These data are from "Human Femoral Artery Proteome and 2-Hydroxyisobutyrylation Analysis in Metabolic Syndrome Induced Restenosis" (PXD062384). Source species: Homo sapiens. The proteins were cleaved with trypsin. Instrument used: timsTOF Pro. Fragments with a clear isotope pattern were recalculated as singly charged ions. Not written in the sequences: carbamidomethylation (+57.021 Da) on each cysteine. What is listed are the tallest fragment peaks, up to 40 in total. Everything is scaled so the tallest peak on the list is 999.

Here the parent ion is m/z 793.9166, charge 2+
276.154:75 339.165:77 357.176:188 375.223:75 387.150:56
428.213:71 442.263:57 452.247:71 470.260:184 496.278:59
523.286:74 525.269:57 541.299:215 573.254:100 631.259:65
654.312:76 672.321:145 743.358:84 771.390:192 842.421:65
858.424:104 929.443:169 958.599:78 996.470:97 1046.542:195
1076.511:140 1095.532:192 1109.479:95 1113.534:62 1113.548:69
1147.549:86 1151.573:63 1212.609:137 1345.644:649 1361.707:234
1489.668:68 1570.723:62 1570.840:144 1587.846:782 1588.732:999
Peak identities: 541.30 = b5, 1046.54 = y11, 1095.53 = b11-H2O, 357.18 = b3, 470.26 = b4, 1212.61 = b12, 573.25 = internal-PDSSSV, 996.47 = b10-H2O, 339.17 = b3-H2O, 375.22 = y4, 276.15 = y3, 523.29 = b5-H2O, 452.25 = b4-H2O, 1113.55 = b11, 442.26 = a4, 387.15 = internal-PDSS
Sequences that fit:
- EINLAPDSSSVVVSGL: fairly high, 90%
Formula: C68H115N17O26
Precursor error: -0.8 ppm
Protein match: Fibronectin (FN1, P02751)
Residues: 1858-1873
Protein's organism: Homo sapiens
Measured neutral mass: 1585.819 Da
Cleavage: one end was not made by the enzyme